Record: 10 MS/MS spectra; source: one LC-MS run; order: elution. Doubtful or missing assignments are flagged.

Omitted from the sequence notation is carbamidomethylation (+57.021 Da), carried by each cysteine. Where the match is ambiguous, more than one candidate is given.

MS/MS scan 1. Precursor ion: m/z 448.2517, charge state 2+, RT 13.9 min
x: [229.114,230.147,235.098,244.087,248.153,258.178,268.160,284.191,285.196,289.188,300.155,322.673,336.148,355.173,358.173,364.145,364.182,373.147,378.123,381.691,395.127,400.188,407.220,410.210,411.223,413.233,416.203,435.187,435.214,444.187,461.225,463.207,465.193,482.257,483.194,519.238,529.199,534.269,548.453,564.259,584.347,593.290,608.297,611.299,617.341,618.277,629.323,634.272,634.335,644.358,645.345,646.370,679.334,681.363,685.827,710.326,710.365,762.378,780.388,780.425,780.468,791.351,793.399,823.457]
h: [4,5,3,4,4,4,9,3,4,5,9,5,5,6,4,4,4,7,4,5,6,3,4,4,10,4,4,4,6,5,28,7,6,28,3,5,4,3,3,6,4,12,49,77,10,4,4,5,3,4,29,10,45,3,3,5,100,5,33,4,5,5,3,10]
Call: ALVEAYTK isolated at M+1, almost certain, 99%
Calculated mass: 893.4858 Da
Identified fragments: 411.223 y3+; 482.257 y4+; 611.299 y5+; 710.365 y6+; 823.457 y7+; 284.191 b3+; 413.233 b4+; 230.147 y2-H2O+; 593.290 y5-H2O+; 629.323 b6-H2O+; 300.155 VEA internal; 364.145 EAY internal; 465.193 EAYT internal

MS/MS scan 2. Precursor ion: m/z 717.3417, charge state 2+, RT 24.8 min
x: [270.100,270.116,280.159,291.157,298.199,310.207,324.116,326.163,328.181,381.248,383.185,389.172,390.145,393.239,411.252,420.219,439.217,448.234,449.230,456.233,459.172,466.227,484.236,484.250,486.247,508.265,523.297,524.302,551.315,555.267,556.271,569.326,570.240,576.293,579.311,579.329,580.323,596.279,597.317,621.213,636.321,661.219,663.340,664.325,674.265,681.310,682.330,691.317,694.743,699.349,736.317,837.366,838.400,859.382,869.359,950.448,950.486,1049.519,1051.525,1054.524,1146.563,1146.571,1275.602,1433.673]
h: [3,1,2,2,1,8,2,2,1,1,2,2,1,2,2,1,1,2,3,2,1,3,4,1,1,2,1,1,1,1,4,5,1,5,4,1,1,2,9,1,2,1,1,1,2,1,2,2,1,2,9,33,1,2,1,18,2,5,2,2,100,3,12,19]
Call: AESPVITCQCIR, almost certain, 99%
Calculated mass: 1432.6803 Da
Identified fragments: 448.234 y3+; 576.293 y4+; 736.317 y5+; 837.366 y6+; 950.448 y7+; 1049.519 y8+; 1146.571 y9+; 484.236 b5+; 597.317 b6+; 466.227 b5-H2O+; 579.311 b6-H2O+; 569.326 a6+; 1433.673 prec+; 390.145 TCQ internal; 699.349 PVITCQ internal

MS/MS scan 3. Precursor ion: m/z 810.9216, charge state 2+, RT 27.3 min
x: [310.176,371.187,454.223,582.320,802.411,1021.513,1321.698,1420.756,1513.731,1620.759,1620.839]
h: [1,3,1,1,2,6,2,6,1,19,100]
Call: AEVATKPEVTLGDYK, highly likely, 90%
Calculated mass: 1619.8407 Da
Identified fragments: 310.176 y2+; 1021.513 y9+; 1321.698 y12+; 1420.756 y13+; 371.187 b4+; 454.223 b5-H2O+; 582.320 b6-H2O+; 802.411 prec-NH3++; 1620.839 prec+

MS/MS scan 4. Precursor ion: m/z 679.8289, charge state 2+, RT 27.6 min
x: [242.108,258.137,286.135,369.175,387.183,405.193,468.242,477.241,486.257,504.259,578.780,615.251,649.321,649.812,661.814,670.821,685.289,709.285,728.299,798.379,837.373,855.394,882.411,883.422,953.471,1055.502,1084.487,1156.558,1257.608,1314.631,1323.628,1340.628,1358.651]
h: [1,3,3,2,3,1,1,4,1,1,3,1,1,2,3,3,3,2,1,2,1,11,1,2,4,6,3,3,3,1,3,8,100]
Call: TTTTVGLADAMQK and a sodium ion in place of a proton (+21.982 Da), position not fixed by the fragments, highly likely, 90%
Identified fragments: 477.241 y4+; 685.289 y6+; 798.379 y7+; 855.394 y8+; 1055.502 y10+; 1156.558 y11+; 578.780 y11++; 1257.608 y12+; 405.193 b4+; 504.259 b5+; 882.411 b9+; 953.471 b10+; 1084.487 b11+; 837.373 y8-H2O+; 286.135 b3-H2O+; 387.183 b4-H2O+; 486.257 b5-H2O+; 670.821 prec-H2O++; 1358.651 prec+

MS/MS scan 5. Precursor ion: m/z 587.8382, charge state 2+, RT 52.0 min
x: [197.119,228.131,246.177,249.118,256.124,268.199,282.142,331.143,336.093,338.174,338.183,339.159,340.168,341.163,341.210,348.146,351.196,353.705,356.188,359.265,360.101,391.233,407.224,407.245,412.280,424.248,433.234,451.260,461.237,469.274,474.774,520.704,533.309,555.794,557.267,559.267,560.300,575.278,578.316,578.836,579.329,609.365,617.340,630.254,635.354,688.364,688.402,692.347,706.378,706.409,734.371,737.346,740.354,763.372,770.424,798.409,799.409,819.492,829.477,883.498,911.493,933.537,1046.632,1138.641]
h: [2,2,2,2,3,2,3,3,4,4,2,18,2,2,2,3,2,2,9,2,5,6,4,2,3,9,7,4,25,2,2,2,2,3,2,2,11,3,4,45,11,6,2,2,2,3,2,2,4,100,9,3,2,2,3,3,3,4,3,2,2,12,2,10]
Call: [Carbamyl]-VVNIPSYLVK, highly likely, 85%
Calculated mass: 1173.6758 Da
Identified fragments: 246.177 y2+; 359.265 y3+; 609.365 y5+; 706.409 y6+; 353.705 y6++; 819.492 y7+; 933.537 y8+; 356.188 b3+; 469.274 b4+; 688.402 y6-H2O+; 338.183 b3-H2O+; 339.159 b3-NH3+; 451.260 b4-H2O+; 635.354 b6-H2O+; 798.409 b7-H2O+; 799.409 b7-NH3+; 911.493 b8-H2O+; 578.836 prec-H2O++; 579.329 prec-NH3++; 228.131 NI internal; 461.237 IPSY internal; 560.300 PSYLV internal

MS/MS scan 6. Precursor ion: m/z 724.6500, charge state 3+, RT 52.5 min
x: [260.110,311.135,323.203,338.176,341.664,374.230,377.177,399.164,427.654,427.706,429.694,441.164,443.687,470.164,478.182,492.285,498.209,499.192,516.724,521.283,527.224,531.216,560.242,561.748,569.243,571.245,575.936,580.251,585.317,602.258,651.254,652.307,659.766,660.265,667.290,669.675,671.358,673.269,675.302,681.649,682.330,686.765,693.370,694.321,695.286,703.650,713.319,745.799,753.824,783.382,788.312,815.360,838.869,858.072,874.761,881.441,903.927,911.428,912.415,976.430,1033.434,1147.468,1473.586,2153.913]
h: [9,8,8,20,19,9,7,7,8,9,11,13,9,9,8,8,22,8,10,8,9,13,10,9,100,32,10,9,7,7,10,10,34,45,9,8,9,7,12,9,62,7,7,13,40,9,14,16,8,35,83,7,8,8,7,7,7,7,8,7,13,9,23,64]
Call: DDTHYGVPFDNGATIACYR, almost certain, 99%
Calculated mass: 2170.9378 Da
Identified fragments: 338.176 y2+; 498.209 y3+; 569.243 y4+; 682.330 y5+; 341.664 y5++; 783.382 y6+; 427.706 y7++; 911.428 y8+; 788.312 b7+; 516.724 b9++; 1147.468 b10+; 659.766 b12++; 695.286 b13++; 745.799 b14++; 561.748 y10-H2O++; 912.415 y16-NH3++; 651.254 b12-NH3++; 686.765 b13-NH3++; 1473.586 b14-NH3+; 531.216 PFDNG internal; 660.265 b12++ isotope

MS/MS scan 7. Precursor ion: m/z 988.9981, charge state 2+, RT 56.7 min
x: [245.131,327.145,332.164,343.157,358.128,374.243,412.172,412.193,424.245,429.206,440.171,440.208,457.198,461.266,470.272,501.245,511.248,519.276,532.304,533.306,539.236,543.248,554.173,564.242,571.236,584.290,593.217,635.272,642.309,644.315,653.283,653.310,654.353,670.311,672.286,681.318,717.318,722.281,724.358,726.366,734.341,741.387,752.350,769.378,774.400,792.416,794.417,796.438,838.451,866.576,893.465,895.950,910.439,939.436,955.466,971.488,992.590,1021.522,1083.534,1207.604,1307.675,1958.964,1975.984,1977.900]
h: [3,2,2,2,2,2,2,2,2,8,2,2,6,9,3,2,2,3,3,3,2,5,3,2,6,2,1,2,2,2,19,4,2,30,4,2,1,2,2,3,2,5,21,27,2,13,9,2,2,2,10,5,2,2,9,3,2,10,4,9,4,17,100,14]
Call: no confident match

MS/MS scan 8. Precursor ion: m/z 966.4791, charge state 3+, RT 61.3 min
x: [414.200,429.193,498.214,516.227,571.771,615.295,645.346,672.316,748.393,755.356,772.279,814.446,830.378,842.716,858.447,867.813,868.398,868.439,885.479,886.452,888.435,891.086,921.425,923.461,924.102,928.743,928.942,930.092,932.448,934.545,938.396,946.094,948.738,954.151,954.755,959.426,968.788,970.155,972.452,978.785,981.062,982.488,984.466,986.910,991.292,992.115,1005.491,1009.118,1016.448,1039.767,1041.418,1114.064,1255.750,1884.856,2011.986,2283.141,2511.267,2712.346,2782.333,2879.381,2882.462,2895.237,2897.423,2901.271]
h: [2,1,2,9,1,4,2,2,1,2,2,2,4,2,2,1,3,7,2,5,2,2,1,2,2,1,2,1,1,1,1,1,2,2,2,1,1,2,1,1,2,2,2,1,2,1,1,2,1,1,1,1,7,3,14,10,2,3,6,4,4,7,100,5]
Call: SVEAEVGTIGGEEDGIVGRGELAPIEDAK, about even, 60%
Identified fragments: 2011.986 y20+; 2283.141 y23+; 2511.267 y25+; 516.227 b5+; 615.295 b6+; 672.316 b7+; 886.452 b9+; 498.214 b5-H2O+; 755.356 b8-H2O+; 868.439 b9-H2O+; 982.488 b11-H2O+; 2897.423 prec+

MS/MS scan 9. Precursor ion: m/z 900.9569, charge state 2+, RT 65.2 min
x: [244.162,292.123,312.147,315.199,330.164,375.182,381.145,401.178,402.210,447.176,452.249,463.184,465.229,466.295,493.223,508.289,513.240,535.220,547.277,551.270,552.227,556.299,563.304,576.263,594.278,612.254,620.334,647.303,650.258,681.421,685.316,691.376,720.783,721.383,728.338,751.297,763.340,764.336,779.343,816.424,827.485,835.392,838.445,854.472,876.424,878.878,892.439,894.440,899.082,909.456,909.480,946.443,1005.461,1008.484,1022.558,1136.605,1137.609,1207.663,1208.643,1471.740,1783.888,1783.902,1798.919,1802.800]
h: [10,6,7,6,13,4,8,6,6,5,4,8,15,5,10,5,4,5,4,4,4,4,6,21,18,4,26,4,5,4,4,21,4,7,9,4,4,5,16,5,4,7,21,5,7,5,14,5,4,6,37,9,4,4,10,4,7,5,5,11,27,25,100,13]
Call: LSQ[Deamidated]YTANIAFAGFTAPK, highly likely, 95%
Calculated mass: 1799.9094 Da
Identified fragments: 244.162 y2+; 315.199 y3+; 620.334 y6+; 691.376 y7+; 838.445 y8+; 909.480 y9+; 1022.558 y10+; 1136.605 y11+; 1207.663 y12+; 1471.740 y14+; 330.164 b3+; 493.223 b4+; 594.278 b5+; 779.343 b7+; 892.439 b8+; 576.263 b5-H2O+; 647.303 b6-H2O+; 946.443 b9-NH3+; 465.229 a4+

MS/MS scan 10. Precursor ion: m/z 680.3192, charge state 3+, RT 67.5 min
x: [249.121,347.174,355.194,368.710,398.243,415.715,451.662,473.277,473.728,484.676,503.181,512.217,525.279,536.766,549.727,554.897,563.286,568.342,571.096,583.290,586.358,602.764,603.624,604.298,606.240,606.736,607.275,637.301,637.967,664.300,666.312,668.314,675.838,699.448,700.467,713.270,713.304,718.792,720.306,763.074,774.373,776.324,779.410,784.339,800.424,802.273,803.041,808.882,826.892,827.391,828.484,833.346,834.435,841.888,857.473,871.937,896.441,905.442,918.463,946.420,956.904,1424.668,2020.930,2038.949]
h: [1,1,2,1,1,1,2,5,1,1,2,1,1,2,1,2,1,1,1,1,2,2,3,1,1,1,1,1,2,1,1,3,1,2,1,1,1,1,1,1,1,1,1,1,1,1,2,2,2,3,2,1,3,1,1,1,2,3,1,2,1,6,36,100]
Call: ETGVIDGVGTEDEILGQIR, carrying a calcium ion in place of two protons (+37.947 Da) at an undetermined site, about even, 40%
Identified fragments: 473.277 y4+; 586.358 y5+; 699.448 y6+; 828.484 y7+; 1424.668 y13+; 826.892 y15++; 603.624 y17+++; 637.301 y18+++; 896.441 y17-NH3++; 2038.949 prec+; 827.391 y15++ isotope

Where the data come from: For digestion, trypsin was used.